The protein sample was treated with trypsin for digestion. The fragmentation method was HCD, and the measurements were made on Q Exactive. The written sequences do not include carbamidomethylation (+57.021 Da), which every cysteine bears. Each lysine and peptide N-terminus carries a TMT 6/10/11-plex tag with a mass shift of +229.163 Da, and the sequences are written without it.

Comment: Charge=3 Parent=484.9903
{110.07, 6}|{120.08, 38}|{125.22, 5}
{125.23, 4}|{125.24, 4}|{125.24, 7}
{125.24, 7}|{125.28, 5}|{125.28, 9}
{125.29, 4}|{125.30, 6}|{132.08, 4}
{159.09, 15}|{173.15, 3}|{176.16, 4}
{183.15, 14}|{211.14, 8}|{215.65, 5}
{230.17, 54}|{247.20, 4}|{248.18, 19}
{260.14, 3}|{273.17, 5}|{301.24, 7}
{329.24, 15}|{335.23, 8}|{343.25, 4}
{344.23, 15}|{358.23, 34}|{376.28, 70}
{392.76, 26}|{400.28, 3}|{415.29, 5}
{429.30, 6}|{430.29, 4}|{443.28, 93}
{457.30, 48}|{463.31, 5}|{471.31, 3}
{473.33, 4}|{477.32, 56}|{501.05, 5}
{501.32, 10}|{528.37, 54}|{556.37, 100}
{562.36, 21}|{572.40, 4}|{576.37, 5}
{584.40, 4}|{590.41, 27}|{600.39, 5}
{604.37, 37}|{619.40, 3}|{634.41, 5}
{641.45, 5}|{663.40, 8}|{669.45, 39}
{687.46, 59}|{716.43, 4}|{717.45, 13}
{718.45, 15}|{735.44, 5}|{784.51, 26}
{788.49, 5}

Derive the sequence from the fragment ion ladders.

The precursor, m/z 484.9903 with charge state 3+, has neutral mass 1451.949 Da.

In the y series, reading runs from the C-terminus and begins at water plus a proton (19.018):
y1 376.28: +357.26 = K(+229.16)
y2 477.32: +101.04 = T
y3 590.41: +113.09 = L/I
y4 687.46: +97.05 = P
y5 784.51: +97.05 = P
Intact peptide (MH+) less the final y ion: 668.45 = unidentified residues

b-ion series, N-terminus onward, starting at 1.007 (a proton):
b1 329.24: +328.23 = V with the terminal +229.16
b2 443.28: +114.04 = N
b3 556.37: +113.09 = L/I
b4 669.45: +113.08 = L/I

The assignment is VNILPPLTK, and calculation gives its mass as 1451.948 Da. Telling L from I takes more than these masses.

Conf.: confident, 99%
Matched peaks: 183.15 (int(LP-CO)) | 211.14 (int(LP)) | 230.17 (whole tag) | 301.24 (a1+) | 329.24 (b1+) | 335.23 (y4-H2O++) | 344.23 (y4++) | 376.28 (y1+) | 392.76 (y5++) | 415.29 (a2+) | 443.28 (b2+) | 477.32 (y2+) | 528.37 (a3+) | 556.37 (b3+) | 572.40 (y3-H2O+) | 590.41 (y3+) | 641.45 (a4+) | 669.45 (b4+) | 687.46 (y4+) | 784.51 (y5+)
Further peaks fit a co-eluting peptide: QVFLATWK [z=3] - 457.30 (b2+) | 562.36 (y2+) | 604.37 (b3+) | 663.40 (y3+) | 717.45 (b4+) | 788.49 (b5+)